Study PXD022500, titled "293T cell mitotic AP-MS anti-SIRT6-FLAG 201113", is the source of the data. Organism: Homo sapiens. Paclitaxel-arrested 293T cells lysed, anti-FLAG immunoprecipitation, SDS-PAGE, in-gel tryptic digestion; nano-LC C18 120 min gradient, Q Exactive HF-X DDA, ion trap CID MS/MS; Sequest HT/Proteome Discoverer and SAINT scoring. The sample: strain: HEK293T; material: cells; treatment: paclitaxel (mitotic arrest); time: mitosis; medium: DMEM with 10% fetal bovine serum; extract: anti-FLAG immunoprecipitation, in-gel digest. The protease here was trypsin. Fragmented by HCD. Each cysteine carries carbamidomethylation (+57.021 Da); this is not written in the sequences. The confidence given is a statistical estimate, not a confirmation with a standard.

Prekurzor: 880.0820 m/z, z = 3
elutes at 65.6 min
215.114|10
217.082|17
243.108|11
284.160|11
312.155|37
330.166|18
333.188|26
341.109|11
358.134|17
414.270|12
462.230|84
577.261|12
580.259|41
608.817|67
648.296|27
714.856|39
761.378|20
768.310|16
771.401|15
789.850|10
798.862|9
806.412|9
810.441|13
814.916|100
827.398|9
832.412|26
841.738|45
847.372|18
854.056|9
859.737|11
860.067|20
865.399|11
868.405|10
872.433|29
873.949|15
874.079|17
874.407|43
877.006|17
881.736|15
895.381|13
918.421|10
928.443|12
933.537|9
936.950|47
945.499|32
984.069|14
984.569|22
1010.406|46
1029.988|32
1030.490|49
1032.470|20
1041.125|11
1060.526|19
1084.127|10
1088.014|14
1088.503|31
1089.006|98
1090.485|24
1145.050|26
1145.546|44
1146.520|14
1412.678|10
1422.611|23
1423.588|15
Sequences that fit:
1) DTILDWEDSLPDRDLALADEASR + a sodium ion in place of a proton (+21.982 Da) (site open) (90%)
Protein: NAD-dependent protein deacylase sirtuin-6 (SIRT6, Q8N6T7); Residues: 183-205; Organism: Homo sapiens; Neutral mass: 2637.224 Da
Fragment annotation:
m/z 814.916: y(15)++
m/z 1089.006: b(19)++
m/z 462.230: y(4)
m/z 608.817: y(11)++
m/z 1030.490: y(18)++ iso1
m/z 936.950: y(17)++
m/z 1010.406: b(8)
m/z 841.738: y(22)+++
m/z 874.407: precursor-NH3+++
m/z 580.259: b(5)
m/z 714.856: y(13)++
m/z 312.155: b(3)-H2O
m/z 945.499: y(9)
m/z 1029.988: y(18)++
m/z 872.433: y(16)++
m/z 648.296: y(6)
m/z 333.188: y(3)
m/z 832.412: y(8)
m/z 1422.611: b(12)
m/z 761.378: y(7)
m/z 1060.526: y(10)
m/z 847.372: b(14)++
m/z 330.166: b(3)
m/z 874.079: precursor-H2O+++
m/z 217.082: b(2)
m/z 771.401: y(14)++
m/z 1146.520: y(20)-NH3++
m/z 895.381: b(7)
m/z 928.443: y(17)-NH3++
m/z 577.261: y(5)
m/z 789.850: b(13)++